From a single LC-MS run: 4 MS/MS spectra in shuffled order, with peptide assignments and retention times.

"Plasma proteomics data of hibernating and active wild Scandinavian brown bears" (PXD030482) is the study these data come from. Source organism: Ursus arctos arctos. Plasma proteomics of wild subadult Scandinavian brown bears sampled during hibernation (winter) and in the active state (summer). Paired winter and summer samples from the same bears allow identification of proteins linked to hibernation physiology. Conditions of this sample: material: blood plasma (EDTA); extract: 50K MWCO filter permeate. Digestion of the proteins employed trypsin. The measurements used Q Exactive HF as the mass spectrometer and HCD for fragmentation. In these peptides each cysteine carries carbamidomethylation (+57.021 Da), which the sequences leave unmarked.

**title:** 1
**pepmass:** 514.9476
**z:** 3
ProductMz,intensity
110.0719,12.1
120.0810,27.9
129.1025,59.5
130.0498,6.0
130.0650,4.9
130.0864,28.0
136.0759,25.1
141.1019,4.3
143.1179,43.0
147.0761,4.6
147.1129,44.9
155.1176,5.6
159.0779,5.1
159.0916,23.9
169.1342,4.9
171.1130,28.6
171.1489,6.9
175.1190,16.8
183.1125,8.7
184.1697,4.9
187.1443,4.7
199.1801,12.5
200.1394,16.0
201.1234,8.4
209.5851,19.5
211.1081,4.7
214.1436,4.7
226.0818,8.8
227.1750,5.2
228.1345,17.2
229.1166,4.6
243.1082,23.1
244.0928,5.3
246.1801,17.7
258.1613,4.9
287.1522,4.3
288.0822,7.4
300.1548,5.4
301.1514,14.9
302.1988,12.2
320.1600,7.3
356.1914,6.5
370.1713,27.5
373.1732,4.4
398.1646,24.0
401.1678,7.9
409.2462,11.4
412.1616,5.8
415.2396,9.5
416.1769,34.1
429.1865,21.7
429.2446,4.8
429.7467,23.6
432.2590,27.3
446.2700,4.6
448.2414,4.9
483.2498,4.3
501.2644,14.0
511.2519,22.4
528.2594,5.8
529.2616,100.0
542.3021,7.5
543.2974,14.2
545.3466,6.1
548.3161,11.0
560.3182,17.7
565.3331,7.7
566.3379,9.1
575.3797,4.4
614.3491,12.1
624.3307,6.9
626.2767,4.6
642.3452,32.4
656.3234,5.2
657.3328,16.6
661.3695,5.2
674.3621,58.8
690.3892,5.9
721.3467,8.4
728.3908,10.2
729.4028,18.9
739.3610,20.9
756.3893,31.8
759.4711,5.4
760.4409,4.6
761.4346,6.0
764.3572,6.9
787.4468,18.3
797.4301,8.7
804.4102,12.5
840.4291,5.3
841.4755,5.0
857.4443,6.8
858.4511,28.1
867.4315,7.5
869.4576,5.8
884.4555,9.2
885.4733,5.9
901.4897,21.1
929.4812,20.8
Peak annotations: {"147.1129": "y1 +K", "246.1801": "y2 +V", "432.2590": "y3 +W", "560.3182": "y4 +Q", "674.3621": "y5 +N", "787.4468": "y6 +I", "901.4897": "y7 +N", "301.1514": "b3 +KGD", "416.1769": "b4 +D", "529.2616": "b5 +L", "642.3452": "b6 +L", "756.3893": "b7 +N", "129.1025": "y1-H2O", "130.0864": "y1-NH3", "543.2974": "y4-NH3", "657.3328": "y5-NH3", "884.4555": "y7-NH3", "398.1646": "b4-H2O", "511.2519": "b5-H2O", "624.3307": "b6-H2O", "739.3610": "b7-NH3", "501.2644": "a5", "614.3491": "a6", "728.3908": "a7", "199.1801": "internal LL-CO", "200.1394": "internal LN-CO", "201.1234": "internal DL-CO", "227.1750": "internal LL", "228.1345": "internal LN", "229.1166": "internal DL", "243.1082": "internal NQ", "288.0822": "internal GDD", "356.1914": "internal INQ", "401.1678": "internal GDDL", "429.1865": "internal NQW", "528.2594": "internal NQWV", "159.0916": "Imm-W"}
Plausible peptides:
1) KGDDLLNINQWVK | confident, 99%
RT: 37.1 min

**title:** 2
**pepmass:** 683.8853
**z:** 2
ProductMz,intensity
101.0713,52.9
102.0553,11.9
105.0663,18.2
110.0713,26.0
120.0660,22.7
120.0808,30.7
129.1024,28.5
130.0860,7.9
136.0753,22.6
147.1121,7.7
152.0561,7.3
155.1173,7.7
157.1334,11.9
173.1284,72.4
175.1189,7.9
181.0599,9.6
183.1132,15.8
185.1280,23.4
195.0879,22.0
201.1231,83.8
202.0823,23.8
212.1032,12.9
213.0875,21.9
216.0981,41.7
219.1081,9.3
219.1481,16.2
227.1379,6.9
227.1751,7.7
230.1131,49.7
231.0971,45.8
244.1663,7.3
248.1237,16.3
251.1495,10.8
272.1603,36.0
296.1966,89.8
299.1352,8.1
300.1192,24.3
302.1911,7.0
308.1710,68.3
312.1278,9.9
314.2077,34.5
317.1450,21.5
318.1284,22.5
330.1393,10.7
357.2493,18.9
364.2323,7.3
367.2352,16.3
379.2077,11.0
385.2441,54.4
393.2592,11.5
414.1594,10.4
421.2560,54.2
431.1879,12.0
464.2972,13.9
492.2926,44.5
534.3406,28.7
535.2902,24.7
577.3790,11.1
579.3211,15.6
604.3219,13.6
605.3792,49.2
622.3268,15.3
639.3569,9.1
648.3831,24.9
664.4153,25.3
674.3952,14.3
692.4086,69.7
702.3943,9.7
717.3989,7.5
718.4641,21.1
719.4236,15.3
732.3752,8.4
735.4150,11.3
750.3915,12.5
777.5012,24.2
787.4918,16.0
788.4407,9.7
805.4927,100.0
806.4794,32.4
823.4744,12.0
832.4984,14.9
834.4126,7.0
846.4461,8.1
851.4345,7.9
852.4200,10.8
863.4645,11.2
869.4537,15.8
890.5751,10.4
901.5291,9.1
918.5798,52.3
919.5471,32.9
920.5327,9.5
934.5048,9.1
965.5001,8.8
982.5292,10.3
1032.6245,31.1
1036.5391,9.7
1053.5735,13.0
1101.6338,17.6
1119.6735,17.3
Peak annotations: {"120.0660": "y1 +T", "248.1237": "y2 +Q", "869.4537": "y8", "982.5292": "y9 +I", "1053.5735": "y10 +A", "201.1231": "b2 +LS", "314.2077": "b3 +L", "385.2441": "b4 +A", "692.4086": "b7 +IGH", "805.4927": "b8 +L", "918.5798": "b9 +I", "1032.6245": "b10 +N", "102.0553": "y1-H2O", "230.1131": "y2-H2O", "231.0971": "y2-NH3", "317.1450": "y3-H2O", "318.1284": "y3-NH3", "431.1879": "y4-H2O", "851.4345": "y8-H2O", "852.4200": "y8-NH3", "965.5001": "y9-NH3", "1036.5391": "y10-NH3", "183.1132": "b2-H2O", "296.1966": "b3-H2O", "367.2352": "b4-H2O", "674.3952": "b7-H2O", "787.4918": "b8-H2O", "1101.6338": "b11-H2O", "173.1284": "a2", "357.2493": "a4", "664.4153": "a7", "777.5012": "a8", "157.1334": "internal LA-CO", "185.1280": "internal LA", "195.0879": "internal GH", "202.0823": "internal NS", "216.0981": "internal SQ", "227.1751": "internal LI", "251.1495": "internal HL", "272.1603": "internal SLA", "308.1710": "internal IGH", "312.1278": "internal NSQ-H2O", "330.1393": "internal NSQ", "364.2323": "internal HLI", "379.2077": "internal AIGH", "421.2560": "internal IGHL", "101.0713": "Imm-Q", "110.0713": "Imm-H"}
Plausible peptides:
1) LSLAIGHLINSQT | confident, 99%
RT: 34.1 min

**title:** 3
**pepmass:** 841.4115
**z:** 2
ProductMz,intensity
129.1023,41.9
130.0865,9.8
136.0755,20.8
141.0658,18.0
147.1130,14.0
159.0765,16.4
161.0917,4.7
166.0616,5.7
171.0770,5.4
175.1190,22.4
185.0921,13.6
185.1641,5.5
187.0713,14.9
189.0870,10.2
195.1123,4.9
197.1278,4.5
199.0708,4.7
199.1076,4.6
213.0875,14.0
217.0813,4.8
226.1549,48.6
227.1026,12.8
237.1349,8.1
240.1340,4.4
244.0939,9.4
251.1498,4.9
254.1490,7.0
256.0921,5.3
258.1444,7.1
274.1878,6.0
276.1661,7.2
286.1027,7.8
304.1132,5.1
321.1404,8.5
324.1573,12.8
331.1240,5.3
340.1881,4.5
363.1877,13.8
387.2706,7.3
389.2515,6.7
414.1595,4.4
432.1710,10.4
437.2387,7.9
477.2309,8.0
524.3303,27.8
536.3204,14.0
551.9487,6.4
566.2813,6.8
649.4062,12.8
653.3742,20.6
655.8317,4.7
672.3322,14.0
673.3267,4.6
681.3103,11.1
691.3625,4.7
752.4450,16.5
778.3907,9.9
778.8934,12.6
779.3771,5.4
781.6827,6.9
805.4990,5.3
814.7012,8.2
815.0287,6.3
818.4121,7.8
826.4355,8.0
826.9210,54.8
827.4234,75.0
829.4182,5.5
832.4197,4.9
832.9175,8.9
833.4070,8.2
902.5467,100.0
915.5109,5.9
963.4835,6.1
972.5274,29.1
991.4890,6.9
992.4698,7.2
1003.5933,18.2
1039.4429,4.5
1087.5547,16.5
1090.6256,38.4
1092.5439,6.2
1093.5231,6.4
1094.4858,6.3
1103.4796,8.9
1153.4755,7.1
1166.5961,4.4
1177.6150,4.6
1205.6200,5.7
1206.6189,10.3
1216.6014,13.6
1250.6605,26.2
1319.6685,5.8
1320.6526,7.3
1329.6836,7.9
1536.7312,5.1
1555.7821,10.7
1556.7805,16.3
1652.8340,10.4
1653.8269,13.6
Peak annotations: {"175.1190": "y1 +R", "276.1661": "y2 +T", "389.2515": "y3 +L", "536.3204": "y4 +F", "649.4062": "y5 +I", "805.4990": "y7 +GV", "902.5467": "y8 +P", "1003.5933": "y9 +T", "1090.6256": "y10 +S", "1250.6605": "y11 +C", "189.0870": "b2 +TS", "304.1132": "b3 +D", "432.1710": "b4 +Q", "171.0770": "b2-H2O", "286.1027": "b3-H2O", "414.1595": "b4-H2O", "161.0917": "a2", "832.4197": "p-H2O^2", "254.1490": "internal PGV", "331.1240": "internal SDQ", "832.9175": "p-H2O^2 iso1"}
Plausible peptides:
1) TSDQCSTPGVIFLTR | confident, 99%
RT: 32.8 min

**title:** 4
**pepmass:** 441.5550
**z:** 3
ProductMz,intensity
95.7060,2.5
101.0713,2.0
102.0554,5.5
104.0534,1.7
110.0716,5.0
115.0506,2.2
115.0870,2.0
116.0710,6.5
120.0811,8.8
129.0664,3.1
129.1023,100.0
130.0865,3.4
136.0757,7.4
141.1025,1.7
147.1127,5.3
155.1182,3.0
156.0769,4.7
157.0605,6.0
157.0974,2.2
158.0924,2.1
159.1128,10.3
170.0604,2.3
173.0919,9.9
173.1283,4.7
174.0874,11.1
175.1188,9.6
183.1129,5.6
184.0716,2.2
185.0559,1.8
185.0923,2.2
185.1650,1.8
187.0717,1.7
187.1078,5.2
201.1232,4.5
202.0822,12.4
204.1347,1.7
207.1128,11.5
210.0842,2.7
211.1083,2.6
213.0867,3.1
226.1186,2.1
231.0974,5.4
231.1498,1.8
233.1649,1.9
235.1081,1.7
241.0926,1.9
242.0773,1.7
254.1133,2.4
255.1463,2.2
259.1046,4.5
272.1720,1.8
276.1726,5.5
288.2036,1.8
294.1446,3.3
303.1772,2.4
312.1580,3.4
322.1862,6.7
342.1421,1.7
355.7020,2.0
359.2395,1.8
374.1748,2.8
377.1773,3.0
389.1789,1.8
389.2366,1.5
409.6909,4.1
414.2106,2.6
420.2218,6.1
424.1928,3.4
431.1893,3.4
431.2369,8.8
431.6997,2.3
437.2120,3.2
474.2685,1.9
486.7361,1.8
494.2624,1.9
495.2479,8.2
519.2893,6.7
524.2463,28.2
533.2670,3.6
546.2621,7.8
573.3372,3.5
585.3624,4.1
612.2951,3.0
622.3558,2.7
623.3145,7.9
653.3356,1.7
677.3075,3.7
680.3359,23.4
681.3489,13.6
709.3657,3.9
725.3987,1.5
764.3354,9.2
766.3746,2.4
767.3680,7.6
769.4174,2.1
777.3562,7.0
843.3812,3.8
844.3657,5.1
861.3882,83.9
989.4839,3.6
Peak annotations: {"175.1188": "y1 +R", "303.1772": "y2 +Q", "431.2369": "y3 +Q", "546.2621": "y4 +D", "677.3075": "y5 +M", "764.3354": "y6 +S", "861.3882": "y7 +P", "989.4839": "y8 +K", "495.2479": "y8^2", "612.2951": "y10^2 +SF", "187.1078": "b2 +VS", "158.0924": "y1-NH3", "414.2106": "y3-NH3", "843.3812": "y7-H2O", "844.3657": "y7-NH3", "486.7361": "y8-NH3^2", "159.1128": "a2", "101.0713": "Imm-Q", "104.0534": "Imm-M", "120.0811": "Imm-F"}
Plausible peptides:
1) VSFKPSMDQQR | confident, 99%
RT: 20.3 min